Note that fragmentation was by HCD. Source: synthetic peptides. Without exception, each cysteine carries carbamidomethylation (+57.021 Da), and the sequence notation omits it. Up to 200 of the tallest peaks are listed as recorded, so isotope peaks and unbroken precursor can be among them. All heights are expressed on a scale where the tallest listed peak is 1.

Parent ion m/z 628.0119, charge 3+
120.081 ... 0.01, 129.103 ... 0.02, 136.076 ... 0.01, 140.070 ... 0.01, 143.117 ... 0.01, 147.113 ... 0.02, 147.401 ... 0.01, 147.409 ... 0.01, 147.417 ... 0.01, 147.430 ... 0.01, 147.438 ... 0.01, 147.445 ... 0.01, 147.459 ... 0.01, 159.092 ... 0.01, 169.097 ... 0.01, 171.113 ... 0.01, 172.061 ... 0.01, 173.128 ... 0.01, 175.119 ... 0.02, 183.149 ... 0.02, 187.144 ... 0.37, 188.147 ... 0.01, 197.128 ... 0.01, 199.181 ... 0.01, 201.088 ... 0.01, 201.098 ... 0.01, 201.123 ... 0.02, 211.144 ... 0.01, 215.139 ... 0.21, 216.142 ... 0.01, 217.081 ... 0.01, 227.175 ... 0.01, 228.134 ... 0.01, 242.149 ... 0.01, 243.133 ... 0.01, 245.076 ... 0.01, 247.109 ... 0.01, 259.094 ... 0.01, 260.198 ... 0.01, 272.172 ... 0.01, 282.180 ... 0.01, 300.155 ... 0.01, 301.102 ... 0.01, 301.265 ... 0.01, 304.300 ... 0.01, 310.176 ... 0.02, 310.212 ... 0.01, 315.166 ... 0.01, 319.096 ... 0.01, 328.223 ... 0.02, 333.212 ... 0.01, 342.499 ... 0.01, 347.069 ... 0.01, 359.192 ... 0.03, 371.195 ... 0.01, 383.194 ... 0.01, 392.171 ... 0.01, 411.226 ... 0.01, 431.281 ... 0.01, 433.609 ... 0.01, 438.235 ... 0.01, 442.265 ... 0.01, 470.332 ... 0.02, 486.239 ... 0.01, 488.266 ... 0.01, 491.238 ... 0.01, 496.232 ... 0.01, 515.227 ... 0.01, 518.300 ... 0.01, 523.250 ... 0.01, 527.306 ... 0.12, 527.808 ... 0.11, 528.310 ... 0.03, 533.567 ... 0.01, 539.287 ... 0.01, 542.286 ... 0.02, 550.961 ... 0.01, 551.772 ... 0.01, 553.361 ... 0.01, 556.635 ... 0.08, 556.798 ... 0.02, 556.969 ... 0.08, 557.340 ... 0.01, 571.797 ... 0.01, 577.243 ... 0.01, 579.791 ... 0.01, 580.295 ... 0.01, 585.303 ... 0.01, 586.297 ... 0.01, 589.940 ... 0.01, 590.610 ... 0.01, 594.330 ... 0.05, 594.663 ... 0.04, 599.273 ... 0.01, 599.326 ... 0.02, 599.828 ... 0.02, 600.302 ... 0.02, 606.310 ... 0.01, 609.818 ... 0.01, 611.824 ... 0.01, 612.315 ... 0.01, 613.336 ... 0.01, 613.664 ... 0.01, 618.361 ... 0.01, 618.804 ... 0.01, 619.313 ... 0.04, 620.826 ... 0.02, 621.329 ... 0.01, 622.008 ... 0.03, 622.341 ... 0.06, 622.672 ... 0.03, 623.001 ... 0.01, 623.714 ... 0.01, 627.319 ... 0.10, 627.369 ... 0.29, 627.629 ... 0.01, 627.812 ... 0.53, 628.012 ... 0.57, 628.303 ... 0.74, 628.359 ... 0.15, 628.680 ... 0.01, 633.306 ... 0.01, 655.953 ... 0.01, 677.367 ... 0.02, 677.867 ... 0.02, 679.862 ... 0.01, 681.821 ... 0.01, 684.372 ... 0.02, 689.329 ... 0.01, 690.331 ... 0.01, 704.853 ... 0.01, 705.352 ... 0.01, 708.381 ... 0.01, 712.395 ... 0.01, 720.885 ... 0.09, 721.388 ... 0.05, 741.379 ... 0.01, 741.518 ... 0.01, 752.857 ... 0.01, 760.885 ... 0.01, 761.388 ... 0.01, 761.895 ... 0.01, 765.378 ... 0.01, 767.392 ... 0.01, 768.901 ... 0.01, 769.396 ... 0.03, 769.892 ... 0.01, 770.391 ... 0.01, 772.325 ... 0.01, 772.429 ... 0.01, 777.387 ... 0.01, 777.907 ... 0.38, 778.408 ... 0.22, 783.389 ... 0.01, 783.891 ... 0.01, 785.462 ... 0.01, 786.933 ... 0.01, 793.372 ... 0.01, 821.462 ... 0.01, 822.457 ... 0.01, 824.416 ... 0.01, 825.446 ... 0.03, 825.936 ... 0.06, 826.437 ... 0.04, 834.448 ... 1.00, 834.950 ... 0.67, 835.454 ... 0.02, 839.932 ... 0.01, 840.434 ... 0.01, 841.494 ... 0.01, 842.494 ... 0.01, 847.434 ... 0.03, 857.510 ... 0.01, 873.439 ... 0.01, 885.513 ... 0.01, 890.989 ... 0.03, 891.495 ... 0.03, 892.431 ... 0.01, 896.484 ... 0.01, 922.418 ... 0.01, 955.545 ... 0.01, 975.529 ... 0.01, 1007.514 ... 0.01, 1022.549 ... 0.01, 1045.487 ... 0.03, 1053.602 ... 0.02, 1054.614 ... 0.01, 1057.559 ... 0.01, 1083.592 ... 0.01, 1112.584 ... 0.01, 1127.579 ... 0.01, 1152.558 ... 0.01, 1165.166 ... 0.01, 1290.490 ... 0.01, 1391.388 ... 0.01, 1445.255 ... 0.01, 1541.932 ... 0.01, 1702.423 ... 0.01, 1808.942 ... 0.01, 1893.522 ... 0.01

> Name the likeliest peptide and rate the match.
TLLNSIQHKYVFQYK, near certain

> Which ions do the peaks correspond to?
immonium F	120.081
y1-H2O	129.103
immonium Y	136.076
y1	147.113
internal-SI-CO	173.128
a2	187.144
a2 M+1	188.147
b2-H2O	197.128
internal-LL-CO	199.181
internal-SI	201.123
b2	215.139
b2 M+1	216.142
internal-LL	227.175
internal-LN	228.134
internal-IQ	242.149
y2	310.176
b3-H2O	310.212
internal-LNS	315.166
b3	328.223
y3	438.235
b4	442.265
y7²⁺	488.266
b9²⁺	518.300
y13³⁺	556.635
y8²⁺	556.798
y13³⁺ M+1	556.969
y4	585.303
y14³⁺	594.330
y14³⁺ M+1	594.663
y9-NH3²⁺	612.315
y9²⁺	620.826
y9²⁺ M+1	621.329
p-H2O³⁺	622.008
p-NH3³⁺	622.341
p-NH3³⁺ M+1	622.672
p³⁺	628.012
y10²⁺	677.367
y10²⁺ M+1	677.867
y5	684.372
y11²⁺	720.885
y11²⁺ M+1	721.388
y12-H2O²⁺	768.901
y12-NH3²⁺	769.396
y12-NH3²⁺ M+1	769.892
y12-NH3²⁺ M+2	770.391
y12²⁺	777.907
y12²⁺ M+1	778.408
b13²⁺	786.933
y13-H2O²⁺	825.446
y13-NH3²⁺	825.936
y13-NH3²⁺ M+1	826.437
y13²⁺	834.448
y13²⁺ M+1	834.950
y13²⁺ M+2	835.454
y6	847.434
y14²⁺	890.989
y14²⁺ M+1	891.495
y7	975.529
y8	1112.584